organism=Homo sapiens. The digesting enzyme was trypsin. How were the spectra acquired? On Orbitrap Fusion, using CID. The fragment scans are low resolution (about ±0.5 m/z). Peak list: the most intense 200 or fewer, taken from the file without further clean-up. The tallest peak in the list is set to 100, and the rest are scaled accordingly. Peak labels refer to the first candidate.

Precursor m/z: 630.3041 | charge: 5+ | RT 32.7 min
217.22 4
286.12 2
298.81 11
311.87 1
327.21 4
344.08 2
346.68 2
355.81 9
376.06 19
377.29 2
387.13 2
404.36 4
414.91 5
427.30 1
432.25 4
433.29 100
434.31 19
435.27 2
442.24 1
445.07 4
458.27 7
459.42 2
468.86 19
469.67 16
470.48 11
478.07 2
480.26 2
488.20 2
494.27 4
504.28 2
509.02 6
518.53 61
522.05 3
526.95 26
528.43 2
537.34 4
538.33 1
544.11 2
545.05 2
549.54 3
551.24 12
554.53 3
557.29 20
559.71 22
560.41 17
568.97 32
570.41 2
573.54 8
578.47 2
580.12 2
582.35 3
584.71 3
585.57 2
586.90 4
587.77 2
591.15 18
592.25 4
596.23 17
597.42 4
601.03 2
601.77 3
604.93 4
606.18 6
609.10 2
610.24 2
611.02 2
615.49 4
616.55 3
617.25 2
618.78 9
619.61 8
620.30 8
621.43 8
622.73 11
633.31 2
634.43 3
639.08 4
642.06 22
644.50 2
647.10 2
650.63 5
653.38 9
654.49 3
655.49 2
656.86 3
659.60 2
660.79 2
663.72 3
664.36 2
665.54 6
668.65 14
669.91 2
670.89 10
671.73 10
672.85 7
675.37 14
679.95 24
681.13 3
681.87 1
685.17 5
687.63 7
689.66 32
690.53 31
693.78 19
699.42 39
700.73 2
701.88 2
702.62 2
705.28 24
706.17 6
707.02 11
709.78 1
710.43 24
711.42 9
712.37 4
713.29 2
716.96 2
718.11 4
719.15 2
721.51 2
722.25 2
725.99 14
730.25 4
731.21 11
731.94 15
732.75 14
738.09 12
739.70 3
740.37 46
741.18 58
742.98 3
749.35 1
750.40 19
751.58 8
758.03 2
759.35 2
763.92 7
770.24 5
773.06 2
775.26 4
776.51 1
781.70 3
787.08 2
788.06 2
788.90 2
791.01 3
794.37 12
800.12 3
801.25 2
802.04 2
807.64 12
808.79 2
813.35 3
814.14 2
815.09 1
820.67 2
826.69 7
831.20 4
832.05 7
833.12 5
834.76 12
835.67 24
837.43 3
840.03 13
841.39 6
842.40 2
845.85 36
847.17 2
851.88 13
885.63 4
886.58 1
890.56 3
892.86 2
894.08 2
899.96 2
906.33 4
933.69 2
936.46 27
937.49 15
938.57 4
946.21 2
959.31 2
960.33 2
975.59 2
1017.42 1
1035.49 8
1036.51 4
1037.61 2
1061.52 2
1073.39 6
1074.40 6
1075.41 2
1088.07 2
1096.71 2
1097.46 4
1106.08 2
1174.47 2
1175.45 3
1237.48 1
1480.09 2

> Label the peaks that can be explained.
433.29 y2 +GK[TMT6plex] | 596.23 y3 +Y | 298.81 y3++ | 653.38 y4 +G | 710.43 y5 +G | 355.81 y5++ | 841.39 y6 +M | 526.95 y8++ +NP | 642.06 y10++ +TE | 834.76 y13++ +PC[Carbamidomethyl]E | 458.27 b2 +[TMT6plex]-EV | 750.40 b4 +YE | 936.46 b6 +GE | 468.86 b6++ | 518.53 b7++ +V | 568.97 b8++ +T | 740.37 b11++ +ELT | 434.31 y2 M+1 | 459.42 b2 M+1 | 597.42 y3 M+1 | 654.49 y4 M+1 | 711.42 y5 M+1 | 751.58 b4 M+1 | 842.40 y6 M+1 | 937.49 b6 M+1

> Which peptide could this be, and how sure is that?
[TMT6plex]-EVYEGEVTELTPC[Carbamidomethyl]ETENPMGGYGK[TMT6plex] - 0.99

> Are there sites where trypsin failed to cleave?
Count: 0.

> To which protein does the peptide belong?
RuvB-like 1 (RUVBL1, Q9Y265), residues 129 to 152.

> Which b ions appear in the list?
b2, b4, b6, b7, b8 and b11.